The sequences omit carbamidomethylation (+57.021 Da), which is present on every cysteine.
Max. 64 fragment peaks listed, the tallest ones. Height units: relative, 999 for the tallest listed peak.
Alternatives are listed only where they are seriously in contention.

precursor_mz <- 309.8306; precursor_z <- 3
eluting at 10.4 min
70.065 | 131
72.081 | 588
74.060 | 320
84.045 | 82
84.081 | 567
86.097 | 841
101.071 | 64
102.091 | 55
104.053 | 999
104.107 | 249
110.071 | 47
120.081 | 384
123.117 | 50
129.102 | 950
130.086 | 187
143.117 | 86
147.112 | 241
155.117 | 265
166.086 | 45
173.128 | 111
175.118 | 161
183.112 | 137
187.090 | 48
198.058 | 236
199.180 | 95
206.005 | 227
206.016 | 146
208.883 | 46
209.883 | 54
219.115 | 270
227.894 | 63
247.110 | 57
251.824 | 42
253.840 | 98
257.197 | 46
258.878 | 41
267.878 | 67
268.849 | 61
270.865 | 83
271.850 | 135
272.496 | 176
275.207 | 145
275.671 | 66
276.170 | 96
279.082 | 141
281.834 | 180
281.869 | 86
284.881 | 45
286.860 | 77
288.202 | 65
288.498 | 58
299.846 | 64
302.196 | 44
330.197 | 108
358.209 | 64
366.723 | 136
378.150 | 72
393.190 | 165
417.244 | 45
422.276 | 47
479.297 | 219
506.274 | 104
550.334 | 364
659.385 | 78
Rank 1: M[Oxidation]MVAGFKK
Assignment confidence: likely
Other possibilities: MM[Oxidation]VAGFKK - unlikely
Positional isomers that this scan does not fully resolve.
Protein: Heterogeneous nuclear ribonucleoprotein U (Hnrnpu, Q8VEK3); Protein's organism: Mus musculus
Ion assignments (top candidate):
70.065 | 131 "unassigned"
72.081 | 588 "immonium V"
74.060 | 320 "y1^2"
84.045 | 82 "unassigned"
84.081 | 567 "immonium K-NH3"
86.097 | 841 "unassigned"
101.071 | 64 "unassigned"
102.091 | 55 "unassigned"
104.053 | 999 "immonium M"
104.107 | 249 "unassigned"
110.071 | 47 "unassigned"
120.081 | 384 "immonium F"
123.117 | 50 "unassigned"
129.102 | 950 "y1-H2O"
130.086 | 187 "y1-NH3"
143.117 | 86 "unassigned"
147.112 | 241 "y1"
155.117 | 265 "unassigned"
166.086 | 45 "unassigned"
173.128 | 111 "unassigned"
175.118 | 161 "unassigned"
183.112 | 137 "unassigned"
187.090 | 48 "unassigned"
198.058 | 236 "unassigned"
199.180 | 95 "unassigned"
206.005 | 227 "unassigned"
206.016 | 146 "unassigned"
208.883 | 46 "unassigned"
209.883 | 54 "unassigned"
219.115 | 270 "unassigned"
227.894 | 63 "unassigned"
247.110 | 57 "unassigned"
251.824 | 42 "unassigned"
253.840 | 98 "unassigned"
257.197 | 46 "y2-H2O"
258.878 | 41 "unassigned"
267.878 | 67 "unassigned"
268.849 | 61 "unassigned"
270.865 | 83 "unassigned"
271.850 | 135 "unassigned"
272.496 | 176 "unassigned"
275.207 | 145 "y2"
275.671 | 66 "y5^2"
276.170 | 96 "unassigned"
279.082 | 141 "b2"
281.834 | 180 "unassigned"
281.869 | 86 "unassigned"
284.881 | 45 "unassigned"
286.860 | 77 "unassigned"
288.202 | 65 "unassigned"
288.498 | 58 "precursor-CH4SO^3"
299.846 | 64 "unassigned"
302.196 | 44 "unassigned"
330.197 | 108 "unassigned"
358.209 | 64 "unassigned"
366.723 | 136 "unassigned"
378.150 | 72 "b3"
393.190 | 165 "unassigned"
417.244 | 45 "unassigned"
422.276 | 47 "y3"
479.297 | 219 "y4"
506.274 | 104 "unassigned"
550.334 | 364 "y5"
659.385 | 78 "unassigned"

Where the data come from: The sample originates from Mus musculus. Co-immunoprecipitation proteomics from mouse hearts to examine interaction partners of BCKDH complex component DBT and of MCCA in wild type versus mitolnc-deficient mice. Specific antibody pull-downs are compared with IgG control pull-downs, with three biological replicates per group, each analysed as several runs. Experimental condition: treatment: anti-MCCA antibody pull-down. The protein sample was treated with trypsin for digestion. MS2 spectra: HCD, acquired on Q Exactive.